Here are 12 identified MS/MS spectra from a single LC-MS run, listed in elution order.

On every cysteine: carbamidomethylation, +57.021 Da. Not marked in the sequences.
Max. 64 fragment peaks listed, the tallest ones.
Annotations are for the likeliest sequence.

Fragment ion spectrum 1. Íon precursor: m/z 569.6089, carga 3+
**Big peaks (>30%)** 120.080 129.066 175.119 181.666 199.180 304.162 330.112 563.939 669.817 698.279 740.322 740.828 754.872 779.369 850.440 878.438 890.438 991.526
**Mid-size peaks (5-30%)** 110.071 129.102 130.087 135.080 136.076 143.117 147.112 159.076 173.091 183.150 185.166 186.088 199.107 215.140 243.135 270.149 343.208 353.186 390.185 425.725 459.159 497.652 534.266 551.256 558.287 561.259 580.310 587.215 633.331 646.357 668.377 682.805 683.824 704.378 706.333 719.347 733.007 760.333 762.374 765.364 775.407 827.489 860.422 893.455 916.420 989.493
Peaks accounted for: 147.112 y1 +K, 199.107 y3²⁺ +SY, 534.266 y4 +H, 633.331 y5 +V, 704.378 y6 +A, 775.407 y7 +A, 890.438 y8 +D, 989.493 y9 +V, 580.310 y11²⁺ +GL, 129.102 y1-H2O, 130.087 y1-NH3, 330.112 b3-H2O, 459.159 b4-H2O, 587.215 b6-H2O, 173.091 a2, 563.939 p-NH3³⁺, 110.071 imm(H), 136.076 imm(Y)
Best hit: EAM[Oxidation]EAGLVDAAVHSYK
Estimated probability: 0.99
Next best: n/a
Molecular formula: C73H115N19O26S | Monoisotopic mass: 1705.7981 Da | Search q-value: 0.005 | Order taken from the database: E1-A5, G6-L7, S14-Y15

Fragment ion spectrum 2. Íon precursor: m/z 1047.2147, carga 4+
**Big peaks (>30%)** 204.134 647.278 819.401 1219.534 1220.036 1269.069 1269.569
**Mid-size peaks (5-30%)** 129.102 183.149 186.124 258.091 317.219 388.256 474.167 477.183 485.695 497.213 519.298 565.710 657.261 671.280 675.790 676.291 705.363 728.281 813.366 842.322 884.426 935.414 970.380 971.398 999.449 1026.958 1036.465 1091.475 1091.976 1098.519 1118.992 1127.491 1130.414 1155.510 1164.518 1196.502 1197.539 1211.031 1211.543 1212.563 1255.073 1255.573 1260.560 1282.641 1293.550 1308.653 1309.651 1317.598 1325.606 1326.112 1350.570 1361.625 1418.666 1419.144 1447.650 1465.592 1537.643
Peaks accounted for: 204.134 y2 +GK, 317.219 y3 +L, 388.256 y4 +A, 519.298 y5 +M, 705.363 y7 +GE, 935.414 y9 +DD, 1036.465 y10 +T, 1196.502 y11 +C, 1293.550 y12 +P, 647.278 y12²⁺, 1350.570 y13 +G, 675.790 y13²⁺, 1465.592 y14 +D, 497.213 b5, 728.281 b7 +CA, 842.322 b8 +N, 970.380 b9 +Q, 485.695 b9²⁺, 1130.414 b10 +C, 565.710 b10²⁺, 1026.958 b19²⁺, 1091.475 b20²⁺ +E, 1155.510 b22²⁺ +AG, 1219.534 b23²⁺ +Q, 813.366 b23³⁺, 1269.069 b24²⁺ +V, 1325.606 b25²⁺ +I, 129.102 y1-H2O, 186.124 y2-H2O, 477.183 b9-NH3²⁺, 1211.031 b23-NH3²⁺, 1260.560 b24-NH3²⁺, 258.091 internal CP, 474.167 internal PCTD, 676.291 y13²⁺ isotope, 1220.036 b23²⁺ isotope, 1269.569 b24²⁺ isotope, 1326.112 b25²⁺ isotope
Best hit: SNHGTCANQCPIVDAGDRVEAGQVIADGPCTDDGEMALGK
Estimated probability: 0.99
Next best: n/a
Molecular formula: C167H269N53O65S4 | Monoisotopic mass: 4184.8256 Da | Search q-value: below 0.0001 | Order taken from the database: S1-T5, C6-A7, P11-V19, A21-G22, G34-E35, G39-K40

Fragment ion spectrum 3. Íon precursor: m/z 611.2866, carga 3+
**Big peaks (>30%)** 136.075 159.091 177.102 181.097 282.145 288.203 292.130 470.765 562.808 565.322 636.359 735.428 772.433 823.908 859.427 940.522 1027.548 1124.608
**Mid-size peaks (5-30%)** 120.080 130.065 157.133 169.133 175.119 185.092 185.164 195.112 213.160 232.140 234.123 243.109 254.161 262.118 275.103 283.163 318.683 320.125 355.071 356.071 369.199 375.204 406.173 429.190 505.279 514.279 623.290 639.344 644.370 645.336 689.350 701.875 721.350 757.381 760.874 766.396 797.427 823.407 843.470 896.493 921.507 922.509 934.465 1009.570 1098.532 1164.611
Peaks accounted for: 175.119 y1 +R, 1098.532 y9, 623.290 y10²⁺ +M[Oxidation], 721.350 y12²⁺ +PV, 320.125 b3 +GFD, 254.161 y2-H2O, 689.350 y12-CH4SO²⁺, 177.102 a2, 292.130 a3, 120.080 imm(F)
Best hit: GFDAPVM[Oxidation]AFELHDNPR
Estimated probability: 0.90
Next best: n/a
Molecular formula: C81H118N22O25S | Monoisotopic mass: 1830.8359 Da | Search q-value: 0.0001 | Order taken from the database: G1-D3, P5-V6, A8-P15
Likely co-fragmented peptide: YQNFIGGQWVAPVHGR, 3+, precursor 610.31. Ions: 232.140 y2, 369.199 y3, 406.173 b3, 565.322 y5, 636.359 y6, 735.428 y7, 921.507 y8

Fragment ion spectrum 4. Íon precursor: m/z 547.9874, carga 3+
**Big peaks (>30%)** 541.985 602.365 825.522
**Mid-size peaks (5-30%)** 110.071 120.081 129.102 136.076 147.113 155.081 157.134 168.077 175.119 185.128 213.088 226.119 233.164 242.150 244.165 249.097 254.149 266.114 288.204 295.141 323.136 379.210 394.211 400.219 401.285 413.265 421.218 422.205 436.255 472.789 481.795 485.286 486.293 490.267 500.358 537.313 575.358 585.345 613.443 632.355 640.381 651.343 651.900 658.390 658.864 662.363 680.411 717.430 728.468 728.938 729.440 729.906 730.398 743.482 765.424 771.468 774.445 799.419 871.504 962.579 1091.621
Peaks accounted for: 175.119 y1 +R, 288.204 y2 +L, 401.285 y3 +I, 500.358 y4 +V, 613.443 y5 +L, 728.468 y6 +D, 825.522 y7 +P, 413.265 y7²⁺, 962.579 y8 +H, 481.795 y8²⁺, 602.365 y10²⁺ +LQ, 651.900 y11²⁺ +V, 680.411 y12²⁺ +G, 728.938 y13²⁺ +P, 486.293 y13³⁺, 472.789 y8-H2O²⁺, 537.313 y9-NH3²⁺, 168.077 b2-H2O, 266.114 b3-NH3, 323.136 b4-NH3, 421.218 b5-H2O, 422.205 b5-NH3, 662.363 b7-H2O, 799.419 b8-H2O, 400.219 b8-H2O²⁺, 541.985 p-H2O³⁺, 155.081 internal GP, 213.088 internal PD, 242.150 internal LQ, 254.149 internal PGV, 379.210 internal LQH, 632.355 internal PGVLQH, 110.071 imm(H), 729.440 y13²⁺ isotope
Best hit: QGPGVLQHPDLVILR
Estimated probability: 0.99
Next best: n/a
Molecular formula: C74H124N22O20 | Monoisotopic mass: 1640.9362 Da | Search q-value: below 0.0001 | Order taken from the database: Q1-G2, L6-Q7

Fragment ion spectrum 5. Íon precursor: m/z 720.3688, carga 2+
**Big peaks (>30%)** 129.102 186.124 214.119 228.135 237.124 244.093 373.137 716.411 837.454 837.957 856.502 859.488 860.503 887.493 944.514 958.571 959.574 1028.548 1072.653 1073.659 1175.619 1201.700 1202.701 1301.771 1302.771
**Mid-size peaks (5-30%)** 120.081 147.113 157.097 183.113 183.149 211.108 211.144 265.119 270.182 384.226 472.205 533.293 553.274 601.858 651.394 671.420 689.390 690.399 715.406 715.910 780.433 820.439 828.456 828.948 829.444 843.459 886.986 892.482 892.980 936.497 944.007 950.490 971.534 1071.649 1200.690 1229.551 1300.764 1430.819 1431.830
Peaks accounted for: 671.420 y7, 856.502 y10 +GGA, 971.534 y11 +D, 1028.548 y12 +G, 1175.619 y13 +F, 265.119 b2 +TY, 237.124 a2, 120.081 imm(F)
Best hit: TYFGDGGAGLAAALR
Estimated probability: 0.90
Next best: n/a
Molecular formula: C64H98N18O20 | Monoisotopic mass: 1438.7205 Da | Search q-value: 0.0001 | Order taken from the database: T1-Y2, G6-A8, G9-R15

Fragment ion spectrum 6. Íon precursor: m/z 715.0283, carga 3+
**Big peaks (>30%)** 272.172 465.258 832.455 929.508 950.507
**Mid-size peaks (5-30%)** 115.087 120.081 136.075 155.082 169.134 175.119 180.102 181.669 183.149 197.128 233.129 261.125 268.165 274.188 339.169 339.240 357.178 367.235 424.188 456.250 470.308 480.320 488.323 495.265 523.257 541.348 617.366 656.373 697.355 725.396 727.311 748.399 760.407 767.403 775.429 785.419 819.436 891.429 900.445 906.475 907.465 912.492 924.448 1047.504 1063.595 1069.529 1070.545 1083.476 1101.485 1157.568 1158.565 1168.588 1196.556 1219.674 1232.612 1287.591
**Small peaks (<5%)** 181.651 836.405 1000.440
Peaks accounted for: 175.119 y1 +R, 488.323 y4 +VTL, 617.366 y5 +E, 775.429 y7 +GT, 832.455 y8 +G, 929.508 y9 +P, 465.258 y9²⁺, 357.178 b4, 1000.440 b10, 1101.485 b11 +T, 470.308 y4-H2O, 456.250 y9-H2O²⁺, 339.169 b4-H2O, 1083.476 b11-H2O, 1196.556 b12-H2O, 268.165 internal LPG
Best hit: TGPTPWSGSETLPGGTEVTLR
Estimated probability: 0.90
Next best: n/a
Molecular formula: C93H147N25O33 | Monoisotopic mass: 2142.0593 Da | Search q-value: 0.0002 | Order taken from the database: T1-T4, P5-E10, G15-T16, V18-L20
Likely co-fragmented peptide: VPYYSATLFDPR, 2+, precursor 714.86. Ions: 197.128 b2, 272.172 y2, 523.257 b4, 748.399 y6, 819.436 y7, 906.475 y8, 1069.529 y9

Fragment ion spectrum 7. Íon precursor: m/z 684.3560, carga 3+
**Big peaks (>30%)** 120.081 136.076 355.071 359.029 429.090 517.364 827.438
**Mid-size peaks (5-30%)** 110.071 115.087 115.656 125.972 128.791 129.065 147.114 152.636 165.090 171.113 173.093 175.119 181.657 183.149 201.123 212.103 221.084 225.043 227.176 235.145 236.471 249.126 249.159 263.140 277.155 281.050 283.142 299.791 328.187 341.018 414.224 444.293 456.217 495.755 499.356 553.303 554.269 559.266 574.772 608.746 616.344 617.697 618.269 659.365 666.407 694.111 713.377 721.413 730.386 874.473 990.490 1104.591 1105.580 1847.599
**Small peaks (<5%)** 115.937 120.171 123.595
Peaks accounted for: 175.119 y1 +R, 616.344 y5, 730.386 y6 +N, 827.438 y7 +P, 414.224 y7²⁺, 495.755 y8²⁺ +Y, 328.187 b3 +VDL, 283.142 internal PNA, 120.081 imm(F), 136.076 imm(Y)
Best hit: VDLVTTDGFLYPNAELQR
Estimated probability: 0.90
Next best: n/a
Molecular formula: C92H143N23O30 | Monoisotopic mass: 2050.0371 Da | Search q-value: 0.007 | Order taken from the database: V1-L3, V4-L10, A14-Q17

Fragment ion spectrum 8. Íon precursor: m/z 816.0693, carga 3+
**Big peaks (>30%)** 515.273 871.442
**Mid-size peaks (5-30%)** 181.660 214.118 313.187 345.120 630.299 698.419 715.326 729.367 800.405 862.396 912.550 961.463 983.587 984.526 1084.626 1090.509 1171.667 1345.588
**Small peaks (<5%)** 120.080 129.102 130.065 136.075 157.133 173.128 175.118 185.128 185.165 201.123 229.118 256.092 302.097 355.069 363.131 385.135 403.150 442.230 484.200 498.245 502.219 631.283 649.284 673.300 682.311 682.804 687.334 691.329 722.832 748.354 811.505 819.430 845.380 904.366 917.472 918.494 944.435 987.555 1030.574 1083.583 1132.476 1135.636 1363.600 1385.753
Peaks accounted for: 175.118 y1 +R, 515.273 y4 +PGW, 630.299 y5 +D, 729.367 y6 +V, 800.405 y7 +A, 871.442 y8 +A, 984.526 y9 +I, 214.118 b2 +VN, 313.187 b3 +V, 442.230 b4 +E, 715.326 b7 +SGE, 862.396 b8 +F, 961.463 b9 +V, 1090.509 b10 +E, 1363.600 b13 +GDT, 498.245 y4-NH3, 944.435 b9-NH3, 1345.588 b13-H2O, 687.334 a7, 157.133 internal IA-CO, 173.128 internal TV-CO, 185.128 internal IA, 201.123 internal TV, 229.118 internal VE, 302.097 internal EGD, 120.080 imm(F)
Best hit: VNVESGEFVEGDTVIAAVDPGWR
Estimated probability: 0.99
Next best: n/a
Molecular formula: C108H164N28O37 | Monoisotopic mass: 2445.1812 Da | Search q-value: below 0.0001 | Order taken from the database: V1-N2, S5-E7, G11-T13, P20-W22

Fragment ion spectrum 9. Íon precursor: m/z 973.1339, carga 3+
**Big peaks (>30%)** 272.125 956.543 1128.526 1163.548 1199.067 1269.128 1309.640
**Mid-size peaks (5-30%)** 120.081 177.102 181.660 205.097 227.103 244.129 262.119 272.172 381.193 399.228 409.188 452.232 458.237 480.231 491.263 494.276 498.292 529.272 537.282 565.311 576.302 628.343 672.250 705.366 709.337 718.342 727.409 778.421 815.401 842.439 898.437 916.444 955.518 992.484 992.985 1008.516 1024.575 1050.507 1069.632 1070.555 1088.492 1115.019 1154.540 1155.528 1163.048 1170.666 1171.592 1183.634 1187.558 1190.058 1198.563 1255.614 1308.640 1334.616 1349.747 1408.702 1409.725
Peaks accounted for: 537.282 y5, 778.421 y7 +IQ, 1008.516 y9 +TE, 1171.592 y10 +Y, 1308.640 y11 +H, 992.484 y18²⁺, 1163.048 y21²⁺ +PED, 1198.563 y22²⁺ +A, 205.097 b2 +GF, 262.119 b3 +G, 409.188 b4 +F, 1154.540 y10-NH3, 1190.058 y22-NH3²⁺, 177.102 a2, 381.193 a4, 120.081 imm(F), 992.985 y18²⁺ isotope, 1309.640 y11 isotope
Best hit: GFGFIAPEDGSADVFVHYTEIQGTGFR
Estimated probability: 0.90
Next best: n/a
Molecular formula: C134H189N33O41 | Monoisotopic mass: 2916.3719 Da | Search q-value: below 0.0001 | Order taken from the database: G1-F2, P7-D9, G10-V16, T19-E20, I21-Q22, G23-R27
Likely co-fragmented peptide: ITGERETDEGVFTLEATLPAVISVNEK, 3+, precursor 973.51. Ions: 576.302 y5, 956.543 y9, 1069.632 y10, 1088.492 b10, 1187.558 b11

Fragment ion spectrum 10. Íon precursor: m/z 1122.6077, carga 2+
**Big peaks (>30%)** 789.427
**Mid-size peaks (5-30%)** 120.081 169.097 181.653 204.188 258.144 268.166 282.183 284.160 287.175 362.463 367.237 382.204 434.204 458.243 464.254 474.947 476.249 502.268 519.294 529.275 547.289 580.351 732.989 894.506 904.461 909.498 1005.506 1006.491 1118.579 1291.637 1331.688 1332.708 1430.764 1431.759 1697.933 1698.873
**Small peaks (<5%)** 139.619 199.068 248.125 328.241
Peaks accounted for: 789.427 y7, 904.461 y8 +D, 1005.506 y9 +T, 1118.579 y10 +L, 1331.688 y12 +NV, 1430.764 y13 +V, 1697.933 y16 +PAV, 434.204 b5, 547.289 b6 +L, 529.275 b6-H2O, 519.294 a6, 169.097 internal PA, 258.144 internal SGL, 268.166 internal GLP, 282.183 internal LPA, 284.160 internal PSV, 367.237 internal PAVV, 580.351 internal PAVVNV, 120.081 imm(F), 1431.759 y13 isotope
Best hit: AFASGLPAVVNVLTDPSVAYPR
Estimated probability: 0.90
Next best: n/a
Molecular formula: C103H162N26O30 | Monoisotopic mass: 2243.1950 Da | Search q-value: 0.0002 | Order taken from the database: A1-G5, P7-V9, N11-V12, P16-R22

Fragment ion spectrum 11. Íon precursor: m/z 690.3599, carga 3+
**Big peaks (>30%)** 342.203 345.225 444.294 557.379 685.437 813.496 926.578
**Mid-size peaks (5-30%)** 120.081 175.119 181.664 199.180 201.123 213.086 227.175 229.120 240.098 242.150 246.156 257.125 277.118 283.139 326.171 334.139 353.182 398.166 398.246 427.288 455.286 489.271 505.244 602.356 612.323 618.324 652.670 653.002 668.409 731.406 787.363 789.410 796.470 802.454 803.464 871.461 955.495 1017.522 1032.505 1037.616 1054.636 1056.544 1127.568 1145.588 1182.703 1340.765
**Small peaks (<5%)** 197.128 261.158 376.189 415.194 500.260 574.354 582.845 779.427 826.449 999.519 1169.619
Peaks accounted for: 175.119 y1 +R, 612.323 y5, 826.449 y7 +TI, 955.495 y8 +E, 1056.544 y9 +T, 1169.619 y10 +L, 779.427 y14²⁺, 652.670 y18³⁺, 326.171 b3 +LPD, 787.363 b8, 120.081 imm(F), 653.002 y18³⁺ isotope
Best hit: LPDADFAGLLTETIQHATR
Estimated probability: 0.90
Next best: n/a
Molecular formula: C91H145N25O30 | Monoisotopic mass: 2068.0589 Da | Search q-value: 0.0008 | Order taken from the database: P2-D3, A4-D5, F6-G8, T13-I14, Q15-T18
Likely co-fragmented peptide: ILDIFEGTQQIQQLVVAR, 3+, precursor 691.06. Ions: 227.175 b2, 246.156 y2, 342.203 b3, 345.225 y3, 444.294 y4, 455.286 b4, 557.379 y5, 602.356 b5, 685.437 y6, 813.496 y7, 926.578 y8, 1017.522 b9, 1054.636 y9, 1145.588 b10, 1182.703 y10, 1340.765 y12

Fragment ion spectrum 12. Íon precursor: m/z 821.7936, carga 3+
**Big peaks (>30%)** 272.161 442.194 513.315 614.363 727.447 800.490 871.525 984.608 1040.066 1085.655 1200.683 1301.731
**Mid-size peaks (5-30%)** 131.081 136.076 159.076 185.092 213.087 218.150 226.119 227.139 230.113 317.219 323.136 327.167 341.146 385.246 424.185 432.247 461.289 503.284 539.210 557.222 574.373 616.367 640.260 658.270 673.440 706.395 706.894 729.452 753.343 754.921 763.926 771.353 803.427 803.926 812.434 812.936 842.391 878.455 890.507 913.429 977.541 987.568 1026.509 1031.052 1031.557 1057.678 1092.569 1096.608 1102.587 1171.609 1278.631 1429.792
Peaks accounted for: 513.315 y5, 614.363 y6 +T, 727.447 y7 +L, 890.507 y8 +Y, 977.541 y9 +S, 1092.569 y10 +D, 1278.631 y12 +GE, 878.455 y16²⁺, 1040.066 y19²⁺ +PLL, 1096.608 y20²⁺ +L, 159.076 b2 +SA, 272.161 b3 +L, 385.246 b4 +L, 1057.678 b10, 1031.052 y19-H2O²⁺, 1031.557 y19-NH3²⁺, 131.081 a2, 226.119 internal PAG, 327.167 internal TPAG, 461.289 internal PLLH, 574.373 internal PLLHL, 673.440 internal PLLHLV, 136.076 imm(Y)
Best hit: SALLPLLHLVQGEDSYLTPAGLR
Estimated probability: 0.99
Next best: n/a
Molecular formula: C112H183N29O33 | Monoisotopic mass: 2462.3533 Da | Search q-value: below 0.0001 | Order taken from the database: S1-A2, P5-L7, H8-V10, G12-E13, P19-R23

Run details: Organism of origin: Mycobacterium tuberculosis H37Rv. The proteins had been digested by trypsin. Run on Orbitrap Eclipse.